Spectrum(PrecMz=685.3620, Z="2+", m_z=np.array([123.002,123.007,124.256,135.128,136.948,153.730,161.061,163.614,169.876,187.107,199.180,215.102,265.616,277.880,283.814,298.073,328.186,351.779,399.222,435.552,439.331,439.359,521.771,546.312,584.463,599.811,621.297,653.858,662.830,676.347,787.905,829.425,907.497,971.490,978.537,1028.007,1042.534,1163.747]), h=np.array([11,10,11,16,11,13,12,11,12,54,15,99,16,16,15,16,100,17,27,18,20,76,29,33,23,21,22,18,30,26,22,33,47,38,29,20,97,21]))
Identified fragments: 829.43 y7, 971.49 y9 +AA, 1042.53 y10 +A, 521.77 y10(2+), 215.10 b2 +DV, 328.19 b3 +L, 399.22 b4 +A, 907.50 y9-64, 978.54 y10-64, 187.11 a2, 676.35 precursor-18(2+)
Possible peptides: {"DVLAAADHLIGM[Oxidation]K": 0.90}
PTMs: oxidation on M12
Precursor mass error: +1.7 ppm
Intensity explained: 52%
Backbone bonds with an ion: 4 of 12
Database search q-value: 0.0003
Residues the ladder does not order: D1-V2, D7-K13

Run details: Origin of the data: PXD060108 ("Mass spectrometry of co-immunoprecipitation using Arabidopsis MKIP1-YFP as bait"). The origin of the sample is Arabidopsis thaliana. Sample conditions: strain: Col-0; extract: anti-YFP co-immunoprecipitate. The peptides come from proteins digested with trypsin. Data were collected on Q Exactive. Fragment peaks have been charge-reduced to 1+ wherever their charge could be determined.